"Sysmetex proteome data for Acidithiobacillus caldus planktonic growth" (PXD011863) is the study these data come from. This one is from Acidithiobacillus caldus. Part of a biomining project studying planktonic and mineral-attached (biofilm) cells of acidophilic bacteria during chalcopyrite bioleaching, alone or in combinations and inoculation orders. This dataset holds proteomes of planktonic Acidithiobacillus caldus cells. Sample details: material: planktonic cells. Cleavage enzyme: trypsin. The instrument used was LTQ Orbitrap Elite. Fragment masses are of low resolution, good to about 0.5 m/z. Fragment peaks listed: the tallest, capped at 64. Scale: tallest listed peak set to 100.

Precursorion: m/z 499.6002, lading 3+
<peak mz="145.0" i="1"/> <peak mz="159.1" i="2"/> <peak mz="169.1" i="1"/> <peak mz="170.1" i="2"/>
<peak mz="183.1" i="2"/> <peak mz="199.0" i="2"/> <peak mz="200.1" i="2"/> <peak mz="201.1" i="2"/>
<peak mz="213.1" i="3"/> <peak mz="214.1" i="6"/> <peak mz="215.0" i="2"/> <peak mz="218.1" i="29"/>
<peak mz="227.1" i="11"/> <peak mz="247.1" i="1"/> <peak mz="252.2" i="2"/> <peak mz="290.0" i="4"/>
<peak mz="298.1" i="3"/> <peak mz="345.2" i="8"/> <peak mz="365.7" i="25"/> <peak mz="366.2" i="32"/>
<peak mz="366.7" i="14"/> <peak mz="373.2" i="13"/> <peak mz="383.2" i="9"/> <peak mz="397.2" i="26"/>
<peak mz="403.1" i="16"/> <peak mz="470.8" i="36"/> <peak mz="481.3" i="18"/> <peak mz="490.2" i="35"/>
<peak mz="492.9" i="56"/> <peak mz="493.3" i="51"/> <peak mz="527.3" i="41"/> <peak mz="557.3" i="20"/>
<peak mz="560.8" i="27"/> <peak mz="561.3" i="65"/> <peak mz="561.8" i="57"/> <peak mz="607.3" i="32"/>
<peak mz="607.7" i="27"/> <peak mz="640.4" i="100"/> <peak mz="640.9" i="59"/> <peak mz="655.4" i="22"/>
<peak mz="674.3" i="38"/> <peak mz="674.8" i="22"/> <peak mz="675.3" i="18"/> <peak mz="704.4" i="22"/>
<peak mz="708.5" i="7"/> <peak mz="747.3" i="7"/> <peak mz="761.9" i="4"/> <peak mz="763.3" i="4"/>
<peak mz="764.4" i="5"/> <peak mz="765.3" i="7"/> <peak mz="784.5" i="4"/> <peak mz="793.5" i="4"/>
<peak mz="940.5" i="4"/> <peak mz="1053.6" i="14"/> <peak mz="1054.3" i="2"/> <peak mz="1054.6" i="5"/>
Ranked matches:
  RGLEAEHFIPEAK	99%
Theoretical neutral mass: 1495.7783 Da; Precursor mass error: +0.3 ppm; Explained intensity: 29%; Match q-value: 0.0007; Source protein: Uncharacterized protein (BAE27_10640, A0A1E7YSI4); Position in protein: 88-100; Measured neutral mass: 1495.779 Da; Order not shown by the fragments: R1-G2, L3-H7, P10-E11, A12-K13
Fragment ions: y2-NH3 201.1 | b2 214.1 | y2 218.1 | b7++ 397.2 | b8++ 470.8 | b5 or b9++ 527.3 | y5 557.3 | b11++ 640.4 | y6 704.4 | b7 793.5 | b8 940.5 | b9 1053.6